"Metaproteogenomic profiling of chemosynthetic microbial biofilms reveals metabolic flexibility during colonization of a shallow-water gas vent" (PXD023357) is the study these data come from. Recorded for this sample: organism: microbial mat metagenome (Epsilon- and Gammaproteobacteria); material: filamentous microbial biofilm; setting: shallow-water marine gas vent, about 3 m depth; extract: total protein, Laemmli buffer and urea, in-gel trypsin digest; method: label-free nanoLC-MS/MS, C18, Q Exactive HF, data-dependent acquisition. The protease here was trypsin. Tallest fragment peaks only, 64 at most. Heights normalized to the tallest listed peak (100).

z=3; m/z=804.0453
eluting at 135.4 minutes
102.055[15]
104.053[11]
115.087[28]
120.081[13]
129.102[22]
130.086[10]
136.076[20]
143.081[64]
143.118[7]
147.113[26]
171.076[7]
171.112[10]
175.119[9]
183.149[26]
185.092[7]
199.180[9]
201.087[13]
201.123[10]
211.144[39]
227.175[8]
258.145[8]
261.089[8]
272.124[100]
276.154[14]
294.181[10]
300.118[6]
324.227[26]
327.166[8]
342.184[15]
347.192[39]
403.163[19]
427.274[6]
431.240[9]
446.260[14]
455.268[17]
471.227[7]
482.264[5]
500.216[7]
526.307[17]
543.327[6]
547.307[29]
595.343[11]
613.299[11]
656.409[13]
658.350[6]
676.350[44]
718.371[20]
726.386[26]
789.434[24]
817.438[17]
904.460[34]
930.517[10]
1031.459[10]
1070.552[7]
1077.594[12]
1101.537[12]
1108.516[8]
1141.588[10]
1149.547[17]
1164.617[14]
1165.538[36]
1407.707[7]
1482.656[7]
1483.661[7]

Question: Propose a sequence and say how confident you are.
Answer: AAEMPIIMASTEGGM(+15.99)DIETVAEK (prob. 99%)

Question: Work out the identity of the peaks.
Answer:
y1+ 147.113
y2+ 276.154
y3+ 347.192
y4+ 446.260
y5+ 547.307
y6+ 676.350
y7+ 789.434
y8+ 904.460
y10+ 1108.516
y11+ 1165.538
y14+ 1482.656
b2+ 143.081
b3+ 272.124
b4+ 403.163
b5+ 500.216
b6+ 613.299
b7+ 726.386
y1-H2O+ 129.102
y1-NH3+ 130.086
y2-H2O+ 258.145
y11-CH4SO+ 1101.537
a2+ 115.087
internal-VA-CO 143.118
internal-VA 171.112
internal-PI-CO 183.149
internal-II-CO 199.180
internal-AE 201.087
internal-TV 201.123
internal-PI 211.144
internal-II 227.175
internal-EM 261.089
internal-PII 324.227
internal-MPI 342.184
internal-MPII 455.268
internal-EMPI 471.227
internal-PIIMA 526.307
imm. E 102.055
imm. M 104.053
y14+ 13C 1483.661

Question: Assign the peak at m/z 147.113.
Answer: mz=147.113; ion=y1+; description=the last residue (K), charge 1+

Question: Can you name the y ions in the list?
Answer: y1, y2, y3, y4, y5, y6, y7, y8, y10, y11 and y14.